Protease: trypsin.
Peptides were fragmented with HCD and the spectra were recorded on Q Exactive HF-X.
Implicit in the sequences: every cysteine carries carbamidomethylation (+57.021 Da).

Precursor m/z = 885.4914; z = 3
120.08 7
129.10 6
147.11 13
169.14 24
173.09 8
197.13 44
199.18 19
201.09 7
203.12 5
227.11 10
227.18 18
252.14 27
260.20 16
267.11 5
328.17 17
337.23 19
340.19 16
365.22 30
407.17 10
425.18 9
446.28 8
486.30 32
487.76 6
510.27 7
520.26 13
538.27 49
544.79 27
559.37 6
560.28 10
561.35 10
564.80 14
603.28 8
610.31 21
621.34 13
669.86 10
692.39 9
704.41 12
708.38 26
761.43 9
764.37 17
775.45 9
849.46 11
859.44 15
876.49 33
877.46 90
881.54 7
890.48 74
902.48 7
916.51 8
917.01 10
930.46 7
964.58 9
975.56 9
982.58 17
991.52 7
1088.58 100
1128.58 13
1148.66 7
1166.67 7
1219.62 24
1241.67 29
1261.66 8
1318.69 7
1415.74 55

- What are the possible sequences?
  IIVFGHTITPSLNGDNVTTDLWIK (99%)

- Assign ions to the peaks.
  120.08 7 imm F
129.10 6 y1-H2O
147.11 13 y1
169.14 24 unknown
173.09 8 unknown
197.13 44 unknown
199.18 19 a2
201.09 7 unknown
203.12 5 unknown
227.11 10 unknown
227.18 18 b2
252.14 27 unknown
260.20 16 y2
267.11 5 unknown
328.17 17 unknown
337.23 19 unknown
340.19 16 unknown
365.22 30 unknown
407.17 10 unknown
425.18 9 unknown
446.28 8 y3
486.30 32 unknown
487.76 6 unknown
510.27 7 unknown
520.26 13 unknown
538.27 49 unknown
544.79 27 unknown
559.37 6 y4
560.28 10 unknown
561.35 10 unknown
564.80 14 unknown
603.28 8 unknown
610.31 21 unknown
621.34 13 unknown
669.86 10 unknown
692.39 9 unknown
704.41 12 unknown
708.38 26 unknown
761.43 9 unknown
764.37 17 unknown
775.45 9 y6
849.46 11 unknown
859.44 15 unknown
876.49 33 y7
877.46 90 unknown
881.54 7 b8
890.48 74 unknown
902.48 7 unknown
916.51 8 unknown
917.01 10 unknown
930.46 7 unknown
964.58 9 b9-H2O
975.56 9 y8
982.58 17 b9
991.52 7 unknown
1088.58 100 unknown
1128.58 13 unknown
1148.66 7 b11-H2O
1166.67 7 b11
1219.62 24 unknown
1241.67 29 unknown
1261.66 8 y11
1318.69 7 unknown
1415.74 55 unknown
Apparently also in the isolation window: EHSALPELPPGLPVMPTEFQPELK (3+), giving b2 267.11, b4 425.18, y4 486.30, b5 538.27, y6 761.43, b7 764.37, b8 877.46, y8 991.52, y9 1088.58, b11 1128.58, y10 1219.62, b12 1241.67, y11 1318.69, y12 1415.74